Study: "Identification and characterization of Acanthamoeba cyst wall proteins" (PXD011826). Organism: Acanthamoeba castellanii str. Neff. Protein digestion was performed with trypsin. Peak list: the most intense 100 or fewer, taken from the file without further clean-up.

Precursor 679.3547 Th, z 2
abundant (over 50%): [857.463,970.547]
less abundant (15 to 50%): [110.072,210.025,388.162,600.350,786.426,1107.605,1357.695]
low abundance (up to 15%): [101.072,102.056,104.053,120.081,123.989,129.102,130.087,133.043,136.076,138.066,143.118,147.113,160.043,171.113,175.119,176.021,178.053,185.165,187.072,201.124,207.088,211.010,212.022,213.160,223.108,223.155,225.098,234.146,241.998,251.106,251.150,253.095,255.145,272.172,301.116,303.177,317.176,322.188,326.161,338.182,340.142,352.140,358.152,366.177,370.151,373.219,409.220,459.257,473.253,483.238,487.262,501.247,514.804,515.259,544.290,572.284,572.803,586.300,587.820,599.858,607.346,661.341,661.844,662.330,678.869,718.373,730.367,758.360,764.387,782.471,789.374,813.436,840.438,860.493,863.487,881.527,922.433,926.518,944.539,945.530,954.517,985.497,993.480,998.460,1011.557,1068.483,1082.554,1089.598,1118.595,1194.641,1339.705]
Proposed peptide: YSHLAWINTPR
Estimated confidence: 99%
Mods: none; Chemical formula: C63H92N18O16; Calculated monoisotopic mass: 1356.6939 Da; Precursor error: +0.7 ppm; Backbone bonds with an ion: 10 of 10; From protein: thioredoxin-dependent peroxiredoxin (ACA1_259510, L8GF83); Protein's organism: Acanthamoeba castellanii; Residues the ladder does not order: none
Fragment ions: 110.072 immonium H | 136.076 immonium Y | 175.119 y1+ | 207.088 SH-H2O internal | 223.108 a2+ | 223.155 HL-CO internal | 225.098 SH internal | 251.106 b2+ | 251.150 HL internal | 255.145 y2-NH3+ | 272.172 y2+ | 322.188 HLA internal | 338.182 SHL internal | 370.151 b3-H2O+ | 373.219 y3+ | 388.162 b3+ | 409.220 SHLA internal | 473.253 a4+ | 483.238 b4-H2O+ | 487.262 y4+ | 501.247 b4+ | 515.259 WINT internal | 544.290 a5+ | 572.284 b5+ | 600.350 y5+ | 730.367 a6+ | 758.360 b6+ | 786.426 y6+ | 840.438 y7-NH3+ | 857.463 y7+ | 970.547 y8+ | 985.497 b8+ | 1089.598 y9-H2O+ | 1107.605 y9+ | 1194.641 y10+ | 1357.695 parent+